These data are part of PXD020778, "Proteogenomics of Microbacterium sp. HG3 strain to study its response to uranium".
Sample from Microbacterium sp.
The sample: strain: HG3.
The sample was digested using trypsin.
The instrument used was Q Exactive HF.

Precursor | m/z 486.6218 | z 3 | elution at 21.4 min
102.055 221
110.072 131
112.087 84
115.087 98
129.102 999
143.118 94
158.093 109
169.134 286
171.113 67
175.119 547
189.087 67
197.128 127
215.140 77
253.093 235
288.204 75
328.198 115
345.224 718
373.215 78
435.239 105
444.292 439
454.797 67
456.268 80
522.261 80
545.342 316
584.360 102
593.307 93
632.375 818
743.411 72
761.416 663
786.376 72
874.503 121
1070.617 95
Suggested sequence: KMKPVIESTVGIR (confidence 99%)
Modified residues: none
Precursor error: +0.0 ppm
Intensity explained: 72%
Backbone bonds with an ion: 9 of 12
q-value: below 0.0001
Identified fragments: 102.055 [Imm-E], 112.087 [Imm-R-NH3], 143.118 [int GI-CO], 158.093 [y1-NH3], 169.134 [int PV-CO], 171.113 [int GI], 175.119 [y1], 189.087 [int ST], 197.128 [int PV], 288.204 [y2], 328.198 [y3-NH3], 345.224 [y3], 444.292 [y4], 456.268 [int MKPV], 545.342 [y5], 584.360 [b5], 632.375 [y6], 743.411 [y7-H2O], 761.416 [y7], 874.503 [y8], 1070.617 [y10]